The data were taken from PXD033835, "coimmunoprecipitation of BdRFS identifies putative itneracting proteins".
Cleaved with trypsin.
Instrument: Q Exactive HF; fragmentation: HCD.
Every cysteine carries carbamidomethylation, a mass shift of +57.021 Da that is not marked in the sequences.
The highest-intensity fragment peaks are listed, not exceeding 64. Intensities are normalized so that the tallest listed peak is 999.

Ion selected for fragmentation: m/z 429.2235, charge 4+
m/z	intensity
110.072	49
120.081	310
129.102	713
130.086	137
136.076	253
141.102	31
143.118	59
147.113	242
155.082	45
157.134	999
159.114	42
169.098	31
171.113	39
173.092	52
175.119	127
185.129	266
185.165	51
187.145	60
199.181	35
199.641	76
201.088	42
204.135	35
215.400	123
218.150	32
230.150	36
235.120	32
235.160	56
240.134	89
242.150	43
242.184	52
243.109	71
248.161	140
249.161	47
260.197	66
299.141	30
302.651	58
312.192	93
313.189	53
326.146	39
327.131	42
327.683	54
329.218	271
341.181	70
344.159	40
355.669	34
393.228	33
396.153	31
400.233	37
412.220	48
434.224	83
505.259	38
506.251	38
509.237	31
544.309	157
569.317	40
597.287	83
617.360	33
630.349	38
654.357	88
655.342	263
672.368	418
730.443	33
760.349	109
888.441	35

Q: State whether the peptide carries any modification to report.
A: No modifications to list.

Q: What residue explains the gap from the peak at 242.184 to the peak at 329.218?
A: The two peaks differ by 87.034; this matches serine (S), residue mass 87.032.

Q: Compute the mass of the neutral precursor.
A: That works out to 1712.865 Da: (m/z − 1.00728) × 4.

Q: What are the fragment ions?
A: 129.102 y1-H2O, 130.086 y1-NH3, 136.076 imm(Y), 147.113 y1, 230.150 y2-H2O, 242.184 b2, 248.161 y2, 249.161 b5 2+, 312.192 b3-NH3, 313.189 int KSP, 329.218 b3, 434.224 y4, 597.287 y5, 760.349 y6, 888.441 y7

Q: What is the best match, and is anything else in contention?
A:
#1 IKSPAEAEKYYGETK, 99%

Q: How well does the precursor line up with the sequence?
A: The calculated value is m/z 429.2228, and the resulting error is +1.6 ppm.

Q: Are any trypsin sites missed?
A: Missed cleavages: 2; C-terminal to K2 and K9.

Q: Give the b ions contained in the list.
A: b2, b3 and b5.

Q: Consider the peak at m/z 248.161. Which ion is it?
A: Ion y2 is the peak at m/z 248.161: the last 2 residues (TK), charge 1+.